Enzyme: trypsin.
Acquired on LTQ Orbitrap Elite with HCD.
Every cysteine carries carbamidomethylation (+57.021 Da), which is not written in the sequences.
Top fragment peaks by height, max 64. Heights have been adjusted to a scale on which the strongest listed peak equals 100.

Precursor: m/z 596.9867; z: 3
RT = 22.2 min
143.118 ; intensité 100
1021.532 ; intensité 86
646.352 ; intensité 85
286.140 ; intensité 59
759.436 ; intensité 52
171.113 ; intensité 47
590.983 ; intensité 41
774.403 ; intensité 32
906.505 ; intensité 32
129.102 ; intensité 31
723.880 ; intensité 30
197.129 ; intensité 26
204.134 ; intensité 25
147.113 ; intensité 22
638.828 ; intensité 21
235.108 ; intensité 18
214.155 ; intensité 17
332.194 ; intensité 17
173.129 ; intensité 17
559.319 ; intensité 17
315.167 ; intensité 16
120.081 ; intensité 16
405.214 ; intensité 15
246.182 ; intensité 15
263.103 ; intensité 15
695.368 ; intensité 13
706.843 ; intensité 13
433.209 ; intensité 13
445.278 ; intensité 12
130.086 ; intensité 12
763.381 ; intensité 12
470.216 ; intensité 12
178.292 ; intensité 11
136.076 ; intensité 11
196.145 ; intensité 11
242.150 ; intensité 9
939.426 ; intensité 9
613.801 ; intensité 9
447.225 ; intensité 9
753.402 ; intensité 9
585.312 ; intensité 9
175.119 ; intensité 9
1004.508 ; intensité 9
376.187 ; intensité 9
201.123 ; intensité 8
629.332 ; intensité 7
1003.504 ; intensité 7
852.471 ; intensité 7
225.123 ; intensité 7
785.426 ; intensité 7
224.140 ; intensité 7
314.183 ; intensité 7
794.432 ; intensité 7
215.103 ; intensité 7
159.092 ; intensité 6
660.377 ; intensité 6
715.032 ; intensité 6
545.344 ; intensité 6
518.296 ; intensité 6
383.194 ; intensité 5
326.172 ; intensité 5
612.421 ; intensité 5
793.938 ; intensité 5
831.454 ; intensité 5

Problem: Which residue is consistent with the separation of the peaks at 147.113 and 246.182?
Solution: The observed gap, 99.069, agrees with the residue mass of valine (V), 99.068.

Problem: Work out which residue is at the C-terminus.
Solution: Lysine [K].

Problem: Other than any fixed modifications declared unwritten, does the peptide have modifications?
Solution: No modification to report.

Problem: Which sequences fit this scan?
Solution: QLTGLNCSVRDWIVK 0.99

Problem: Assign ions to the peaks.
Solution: 129.102 [y1-H2O], 130.086 [y1-NH3], 147.113 [y1], 159.092 [imm. W], 214.155 [a2], 224.140 [b2-H2O], 225.123 [b2-NH3], 242.150 [b2], 246.182 [y2], 326.172 [b3-NH3], 383.194 [b4-NH3], 545.344 [y4], 590.983 [prec-H2O+++], 613.801 [b11-H2O++], 638.828 [y10++], 660.377 [y5], 695.368 [y11++], 706.843 [b12-H2O++], 723.880 [y12++], 763.381 [b13-H2O++], 774.403 [y13++]
Looks chimeric with: AVDFLSNLQGK, charge 2, m/z 596.32; its peaks: 171.113 [b2], 204.134 [y2], 286.140 [b3], 332.194 [y3], 433.209 [b4], 445.278 [y4], 559.319 [y5], 646.352 [y6], 759.436 [y7], 906.505 [y8], 1021.532 [y9]